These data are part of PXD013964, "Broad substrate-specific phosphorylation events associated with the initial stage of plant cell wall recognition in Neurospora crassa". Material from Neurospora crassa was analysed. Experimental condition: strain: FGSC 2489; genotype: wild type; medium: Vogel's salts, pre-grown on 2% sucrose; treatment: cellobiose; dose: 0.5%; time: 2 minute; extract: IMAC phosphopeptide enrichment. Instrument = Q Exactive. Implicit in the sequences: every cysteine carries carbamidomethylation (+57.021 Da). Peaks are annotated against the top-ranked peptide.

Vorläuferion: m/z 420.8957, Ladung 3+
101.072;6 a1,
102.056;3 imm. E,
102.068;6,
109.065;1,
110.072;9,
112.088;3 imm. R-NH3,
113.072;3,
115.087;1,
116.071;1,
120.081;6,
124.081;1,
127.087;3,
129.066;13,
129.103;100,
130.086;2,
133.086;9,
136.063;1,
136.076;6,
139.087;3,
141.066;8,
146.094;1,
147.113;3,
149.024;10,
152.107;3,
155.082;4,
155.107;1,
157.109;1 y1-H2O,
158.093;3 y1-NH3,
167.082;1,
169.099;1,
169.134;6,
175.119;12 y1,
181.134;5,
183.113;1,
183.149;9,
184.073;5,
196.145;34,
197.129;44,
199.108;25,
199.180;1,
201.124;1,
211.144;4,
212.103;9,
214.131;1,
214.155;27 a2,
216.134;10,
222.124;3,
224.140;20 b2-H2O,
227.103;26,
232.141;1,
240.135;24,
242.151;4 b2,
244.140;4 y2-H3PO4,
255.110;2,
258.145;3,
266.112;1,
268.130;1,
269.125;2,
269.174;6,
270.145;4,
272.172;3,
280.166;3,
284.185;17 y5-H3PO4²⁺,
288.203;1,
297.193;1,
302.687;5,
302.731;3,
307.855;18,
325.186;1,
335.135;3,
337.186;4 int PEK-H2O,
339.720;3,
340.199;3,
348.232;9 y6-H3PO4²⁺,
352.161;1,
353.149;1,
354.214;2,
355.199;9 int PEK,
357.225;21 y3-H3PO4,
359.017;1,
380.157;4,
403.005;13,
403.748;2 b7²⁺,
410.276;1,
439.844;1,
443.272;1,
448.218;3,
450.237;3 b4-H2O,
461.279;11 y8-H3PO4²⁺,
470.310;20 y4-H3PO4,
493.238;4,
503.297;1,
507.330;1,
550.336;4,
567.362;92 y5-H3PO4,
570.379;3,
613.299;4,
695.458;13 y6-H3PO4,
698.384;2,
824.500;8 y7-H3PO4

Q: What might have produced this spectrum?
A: QLPEKPLLS(+79.97)R, 99%